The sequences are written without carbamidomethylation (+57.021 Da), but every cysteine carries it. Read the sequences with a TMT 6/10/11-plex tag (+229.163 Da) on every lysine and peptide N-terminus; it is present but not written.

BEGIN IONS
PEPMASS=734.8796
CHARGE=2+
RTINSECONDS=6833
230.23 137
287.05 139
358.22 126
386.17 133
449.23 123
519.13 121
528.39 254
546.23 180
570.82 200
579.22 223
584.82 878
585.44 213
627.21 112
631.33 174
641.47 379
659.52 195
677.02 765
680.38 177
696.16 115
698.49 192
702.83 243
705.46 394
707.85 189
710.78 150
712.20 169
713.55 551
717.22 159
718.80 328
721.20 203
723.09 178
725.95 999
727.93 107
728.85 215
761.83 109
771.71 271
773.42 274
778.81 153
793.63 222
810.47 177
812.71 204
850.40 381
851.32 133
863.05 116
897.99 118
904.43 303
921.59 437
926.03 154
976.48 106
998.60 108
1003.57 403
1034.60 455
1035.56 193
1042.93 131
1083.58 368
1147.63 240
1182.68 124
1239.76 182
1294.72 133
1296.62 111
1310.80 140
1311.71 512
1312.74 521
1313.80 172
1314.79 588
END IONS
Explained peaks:
358.22 → a2
386.17 → b2
449.23 → y4-17
528.39 → b3-18
546.23 → b3
631.33 → a4
641.47 → b4-18
659.52 → b4
725.95 → precursor-18^2
773.42 → b5
810.47 → y7
904.43 → b6
1003.57 → b7
1083.58 → y9
1147.63 → b9
1182.68 → y10
1294.72 → b10
Top candidate: GVCINMVGSFR, probability 0.99
Modifications: only the fixed ones | Formula: C60[13C]4H106N17[15N]O17S2 | Theoretical neutral mass: 1467.7529 Da | Mass error: -5.6 ppm | Share of listed intensity explained: 28% | Bond coverage: 9 of 10 | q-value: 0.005 | From protein: Fibrillin-1 (FBN1, P35555) | Position in protein: 1780-1790 | Species: Homo sapiens

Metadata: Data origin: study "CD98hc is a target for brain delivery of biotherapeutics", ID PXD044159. The sample was taken from Homo sapiens. Digestion enzyme: trypsin. Instrument = Orbitrap Fusion; fragmentation = CID. Fragment masses are of low resolution, good to about 0.5 m/z.